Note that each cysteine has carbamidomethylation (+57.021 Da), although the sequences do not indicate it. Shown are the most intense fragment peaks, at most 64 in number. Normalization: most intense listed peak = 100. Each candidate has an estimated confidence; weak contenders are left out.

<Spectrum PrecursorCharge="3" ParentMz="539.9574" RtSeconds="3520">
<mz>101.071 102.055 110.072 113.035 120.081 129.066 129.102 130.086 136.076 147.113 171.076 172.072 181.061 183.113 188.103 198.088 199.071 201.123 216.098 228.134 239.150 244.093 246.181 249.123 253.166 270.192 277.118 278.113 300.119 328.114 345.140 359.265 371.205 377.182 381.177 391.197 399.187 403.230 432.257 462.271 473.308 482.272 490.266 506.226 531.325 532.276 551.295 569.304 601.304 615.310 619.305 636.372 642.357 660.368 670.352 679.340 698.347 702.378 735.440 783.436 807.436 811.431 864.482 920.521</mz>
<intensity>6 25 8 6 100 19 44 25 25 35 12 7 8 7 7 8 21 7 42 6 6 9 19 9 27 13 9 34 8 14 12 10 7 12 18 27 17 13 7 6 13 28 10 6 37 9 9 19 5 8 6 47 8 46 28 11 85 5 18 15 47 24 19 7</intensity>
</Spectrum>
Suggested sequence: IRPDSELFEVREK [0.99]
PTMs: none | Chemical formula: C71H116N20O23 | Calculated monoisotopic mass: 1616.8522 Da | Error: -1.1 ppm | Backbone bonds with an ion: 9 of 12 | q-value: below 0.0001 | Protein: Golgin subfamily A member 1 (Golga1, Q9CW79) | Location: 648-660 | Neutral mass: 1616.850 Da | Residues whose order the peaks leave open: I1-R2, P3-D4, R11-E12
Fragment assignments: y1+ at 147.113; y3+ at 432.257; y4+ at 531.325; y5+ at 660.368; y6+ at 807.436; y7+ at 920.521; b2+ at 270.192; b4+ at 482.272; b5+ at 569.304; b6+ at 698.347; b7+ at 811.431; y1-H2O+ at 129.102; y1-NH3+ at 130.086; y5-H2O+ at 642.357; b2-NH3+ at 253.166; b5-H2O+ at 551.295; a6+ at 670.352; a7+ at 783.436; int FE-CO at 249.123; int FE at 277.118; int PDS at 300.119; immonium E at 102.055; immonium F at 120.081

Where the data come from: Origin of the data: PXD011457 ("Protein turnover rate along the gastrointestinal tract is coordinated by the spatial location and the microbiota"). Species: Mus musculus. Sample details: fraction: SAX fraction pH 11. Digestion: trypsin. Dissociation method: HCD.